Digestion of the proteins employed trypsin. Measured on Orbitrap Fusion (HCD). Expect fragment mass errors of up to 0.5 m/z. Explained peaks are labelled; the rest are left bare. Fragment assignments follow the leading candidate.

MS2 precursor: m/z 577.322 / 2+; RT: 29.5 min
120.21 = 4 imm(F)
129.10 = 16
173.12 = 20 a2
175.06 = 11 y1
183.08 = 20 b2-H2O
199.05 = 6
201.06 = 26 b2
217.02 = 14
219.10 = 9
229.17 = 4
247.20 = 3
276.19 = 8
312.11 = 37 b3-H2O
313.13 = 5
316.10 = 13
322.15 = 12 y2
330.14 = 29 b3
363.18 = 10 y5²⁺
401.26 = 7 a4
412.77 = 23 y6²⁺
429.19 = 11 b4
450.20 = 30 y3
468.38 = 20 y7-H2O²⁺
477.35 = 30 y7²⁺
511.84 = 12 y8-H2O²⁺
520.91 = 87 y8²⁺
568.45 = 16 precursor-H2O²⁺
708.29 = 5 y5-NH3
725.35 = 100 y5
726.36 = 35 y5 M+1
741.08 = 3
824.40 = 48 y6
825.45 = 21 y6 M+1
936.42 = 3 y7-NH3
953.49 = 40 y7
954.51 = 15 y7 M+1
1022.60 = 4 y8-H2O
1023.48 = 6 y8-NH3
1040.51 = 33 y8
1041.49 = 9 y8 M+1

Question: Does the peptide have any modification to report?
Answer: No, there is none to report.

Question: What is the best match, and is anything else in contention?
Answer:
- LSEVFKQFR: very high

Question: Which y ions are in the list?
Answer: y1, y2, y3, y5, y6, y7 and y8.

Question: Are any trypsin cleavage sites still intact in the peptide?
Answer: Count: 1. Location: after K6.